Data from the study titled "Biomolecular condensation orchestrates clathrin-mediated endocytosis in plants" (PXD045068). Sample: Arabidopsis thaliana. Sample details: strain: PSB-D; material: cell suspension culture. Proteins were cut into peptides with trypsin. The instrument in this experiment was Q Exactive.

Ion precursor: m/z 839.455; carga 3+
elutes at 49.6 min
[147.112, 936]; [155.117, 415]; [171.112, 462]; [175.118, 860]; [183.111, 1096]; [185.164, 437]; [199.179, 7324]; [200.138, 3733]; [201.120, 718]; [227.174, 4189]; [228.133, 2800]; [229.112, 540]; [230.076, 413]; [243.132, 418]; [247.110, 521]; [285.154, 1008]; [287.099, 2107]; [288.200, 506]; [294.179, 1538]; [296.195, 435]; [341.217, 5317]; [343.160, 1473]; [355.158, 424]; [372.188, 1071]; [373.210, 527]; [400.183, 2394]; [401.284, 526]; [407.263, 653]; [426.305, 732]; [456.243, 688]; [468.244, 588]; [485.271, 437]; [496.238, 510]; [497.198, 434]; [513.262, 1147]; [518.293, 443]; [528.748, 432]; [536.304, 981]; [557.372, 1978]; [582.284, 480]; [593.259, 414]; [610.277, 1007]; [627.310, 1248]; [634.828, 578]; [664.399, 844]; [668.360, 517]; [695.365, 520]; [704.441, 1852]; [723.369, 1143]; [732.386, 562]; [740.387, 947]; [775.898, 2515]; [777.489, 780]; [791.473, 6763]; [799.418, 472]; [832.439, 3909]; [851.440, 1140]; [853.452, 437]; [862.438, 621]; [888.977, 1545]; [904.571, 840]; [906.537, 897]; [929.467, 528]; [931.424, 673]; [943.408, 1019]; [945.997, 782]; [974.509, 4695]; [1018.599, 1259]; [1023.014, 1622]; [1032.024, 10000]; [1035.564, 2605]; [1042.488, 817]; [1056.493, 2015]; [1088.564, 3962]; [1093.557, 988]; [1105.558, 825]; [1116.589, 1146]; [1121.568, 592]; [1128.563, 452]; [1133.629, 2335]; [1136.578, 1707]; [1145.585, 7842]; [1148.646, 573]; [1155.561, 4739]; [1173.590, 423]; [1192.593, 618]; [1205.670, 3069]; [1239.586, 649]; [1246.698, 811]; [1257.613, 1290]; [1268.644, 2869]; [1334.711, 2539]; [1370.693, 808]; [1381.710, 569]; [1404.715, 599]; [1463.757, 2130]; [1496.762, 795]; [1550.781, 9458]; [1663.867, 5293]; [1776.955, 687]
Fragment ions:
1032.024,y18++
1550.781,y13
1145.585,y20++
199.179,a2
341.217,b3
1663.867,y14
974.509,y17++
227.174,b2
1088.564,y19++
832.439,y14++
200.138,LN-CO internal
1205.670,y10
228.133,LN internal
1035.564,y8
1334.711,y11
775.898,y13++
400.183,NIDG internal
1463.757,y12
287.099,DGN internal
1136.578,y20-H2O++
1023.014,y18-H2O++
888.977,y15++
294.179,y2
343.160,NID internal
723.369,b7-NH3
285.154,GNI internal
536.304,y4
740.387,b7
147.112,y1
664.399,y5
945.997,y16++
777.489,y6
456.243,LNID internal
1776.955,y15
407.263,y3
1148.646,y9
732.386,y12++
171.112,GI internal
518.293,y8++
243.132,IE internal
Matches:
#1 LLNIDGNIISEEGIEELKEIFK [almost certain, 99%]
PTMs: none
Monoisotopic mass: 2515.3421 Da
Intensity explained: 64%
Backbone bonds with an ion: 19 of 21
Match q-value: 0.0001
Precursor neutral mass: 2515.343 Da